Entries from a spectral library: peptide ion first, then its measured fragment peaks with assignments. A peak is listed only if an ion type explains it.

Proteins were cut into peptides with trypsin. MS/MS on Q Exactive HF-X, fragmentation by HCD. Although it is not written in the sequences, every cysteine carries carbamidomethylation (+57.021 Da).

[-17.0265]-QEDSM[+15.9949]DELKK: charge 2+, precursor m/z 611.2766
```
129.1043:81 y1-H2O+
130.0879:24 y1-NH3+
147.1149:50 y1+
241.0838:18 b2+
275.2114:21 y2+
356.1169:15 b3+
388.2938:12 y3+
433.7227:19 y7++
443.1481:11 b4+
491.2368:16 y8++
517.3424:9 y4+
547.2400:14 y9-NH3++
572.1712:13 b5-H2O+
579.2784:100 parent-CH4SO++
602.2792:11 parent-H2O++
632.3712:16 y5+
705.1941:14 b6+
779.4208:39 y6+
1110.4974:22 y9+
```
Match confidence: 99%

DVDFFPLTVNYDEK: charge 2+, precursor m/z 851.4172
```
120.0827:19 immonium F
129.1041:3 y1-H2O+
147.1149:3 y1+
183.1523:3 int. PL-CO
187.1104:27 a2+
201.1269:2 int. TV
211.1471:3 int. PL
215.1057:26 b2+
235.1109:14 int. DF-CO
258.1484:3 y2-H2O+
263.1062:16 int. DF
267.1526:4 int. FF-CO
276.1599:4 y2+
294.1854:4 int. PLT-H2O
295.1493:2 int. FF
312.1257:2 b3-H2O+
312.1953:3 int. PLT
330.1339:79 b3+
362.1749:2 int. VDF
391.1873:3 y3+
410.1763:7 int. DFF
449.2093:17 a4+
477.2050:24 b4+
525.3090:3 int. PLTVN
539.7811:9 y9++
554.2534:5 y4+
596.2807:5 a5+
613.3156:4 y10++
624.2748:5 b5+
668.2976:15 y5+
688.3766:4 int. PLTVNY
767.3685:8 y6+
868.4163:13 y7+
981.5037:6 y8+
1060.5463:4 y9-H2O+
1061.5311:4 y9-NH3+
1078.5559:100 y9+
1225.6263:19 y10+
1372.6978:3 y11+
1487.7339:4 y12+
```
Match confidence: 99%

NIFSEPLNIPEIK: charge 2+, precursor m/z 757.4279
```
102.0566:2 immonium E
120.0827:16 immonium F
129.1039:1 y1-H2O+
130.0880:2 y1-NH3+
147.1152:4 y1+
200.1421:100 a2+
207.1154:2 int. FS-CO
211.1463:1 int. PL
217.1021:4 int. FS-H2O
227.1052:3 int. EP
228.1374:50 b2+
235.1105:3 int. FS
260.2000:7 y2+
325.1914:8 int. PLN
340.1917:3 int. EPL
346.1443:7 int. FSE-H2O
357.1946:2 b3-H2O+
358.1809:2 b3-NH3+
364.1557:2 int. FSE
375.2073:19 b3+
438.2772:7 int. PLNI
444.2300:4 b4-H2O+
468.2881:2 y4-H2O+
486.2986:54 y4+
573.2736:4 b5-H2O+
591.2870:1 b5+
599.3846:6 y5+
713.4290:5 y6+
783.4114:2 b7-H2O+
784.3975:2 b7-NH3+
801.4224:5 b7+
826.5128:2 y7+
906.5349:1 y8-NH3+
923.5681:50 y8+
1028.5465:2 b9+
1034.5994:2 y9-H2O+
1052.6121:7 y9+
1139.6454:21 y10+
1269.6981:2 y11-NH3+
1286.7173:27 y11+
```
Match confidence: 99%

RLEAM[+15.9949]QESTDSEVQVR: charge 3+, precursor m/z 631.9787
```
101.0729:22 immonium Q
102.0568:33 immonium E
104.0545:11 immonium M
158.0948:10 y1-NH3+
171.0787:12 int. ST-H2O
175.1214:73 y1+
189.0901:12 int. ST
199.0746:10 int. ES-H2O
201.0897:9 int. EA
217.0847:15 int. ES
258.1119:22 int. QE
274.1904:15 y2+
309.1620:42 b5++
345.1454:31 int. QES
373.1898:17 b6++
399.2398:27 b3+
402.2514:35 y3+
437.7138:21 b7++
458.2319:17 y8-H2O++
470.2784:52 b4+
481.2302:10 b8++
501.3229:54 y4+
553.3155:11 b5-CH4SO+
617.3156:100 b5+
630.3709:27 y5+
717.3995:83 y6+
745.3768:49 b6+
832.4287:75 y7+
874.4187:39 b7+
933.4757:46 y8+
961.4585:12 b8+
1002.4999:11 y9-H2O+
1003.4897:9 y9-NH3+
1020.5132:80 y9+
1149.5577:10 y10+
```
Match confidence: 99%

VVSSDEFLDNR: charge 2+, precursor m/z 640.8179
```
120.0827:16 immonium F
171.1515:100 a2+
175.1210:16 y1+
187.1096:6 int. VS
199.1468:44 b2+
286.1798:5 b3+
289.1658:42 y2+
404.1935:10 y3+
517.2816:10 y4+
664.3511:17 y5+
793.3939:16 y6+
908.4272:13 y7+
995.4498:17 y8+
1082.4894:93 y9+
1181.5483:7 y10+
```
Match confidence: 99%

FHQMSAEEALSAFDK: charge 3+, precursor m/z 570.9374
```
102.0568:69 immonium E
104.0547:21 immonium M
110.0731:26 immonium H
120.0826:40 immonium F
129.1041:52 y1-H2O+
130.0883:52 y1-NH3+
147.1148:64 y1+
262.1427:32 y2+
285.1375:27 b2+
409.2141:24 y3+
413.1909:22 b3+
480.2499:26 y4+
567.2848:100 y5+
680.3707:65 y6+
684.3014:21 b6-H2O+
702.3079:21 b6+
751.4106:38 y7+
831.3542:26 b7+
```
Match confidence: 99%